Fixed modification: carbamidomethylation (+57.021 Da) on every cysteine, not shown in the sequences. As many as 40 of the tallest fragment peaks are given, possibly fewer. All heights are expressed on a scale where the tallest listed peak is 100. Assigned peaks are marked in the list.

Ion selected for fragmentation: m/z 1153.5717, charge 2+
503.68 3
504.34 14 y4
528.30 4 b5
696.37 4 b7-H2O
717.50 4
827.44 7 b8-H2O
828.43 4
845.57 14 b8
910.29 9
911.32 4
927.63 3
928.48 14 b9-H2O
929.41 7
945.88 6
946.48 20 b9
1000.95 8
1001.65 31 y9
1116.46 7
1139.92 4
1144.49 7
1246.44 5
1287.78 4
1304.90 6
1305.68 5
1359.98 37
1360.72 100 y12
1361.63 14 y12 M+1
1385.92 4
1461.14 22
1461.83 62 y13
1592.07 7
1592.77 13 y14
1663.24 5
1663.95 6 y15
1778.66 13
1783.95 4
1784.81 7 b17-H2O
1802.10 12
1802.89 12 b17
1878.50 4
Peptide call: TQAQVDAMTPFDPAESLPFIK
Match confidence: highly likely
Modified residues: none; Molecular formula: C104H160N24O33S; Calculated monoisotopic mass: 2305.1300 Da; Protein: Uroporphyrinogen decarboxylase (hemE, B1XIF6); Observed mass: 2305.129 Da; Order not fixed by the main ion series: T1-V5, P10-D12, P13-L17, P18-K21

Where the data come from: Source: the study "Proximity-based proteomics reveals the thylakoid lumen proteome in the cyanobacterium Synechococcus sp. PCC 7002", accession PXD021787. The study covers Synechococcus sp. and Picosynechococcus sp. PCC 7002. Conditions of this sample: strain: PCC 7002; material: cells; medium: A+ medium, 37 °C, continuous light; treatment: biotin-phenol 2.5 mM 30 min then H2O2 10 mM 1 min (APEX2 labelling); extract: streptavidin enrichment of biotinylated proteins, on-bead trypsin digest. Protein cleavage by trypsin. Acquisition was done on Q Exactive HF-X. MS2 resolution: low (0.5 m/z tolerance).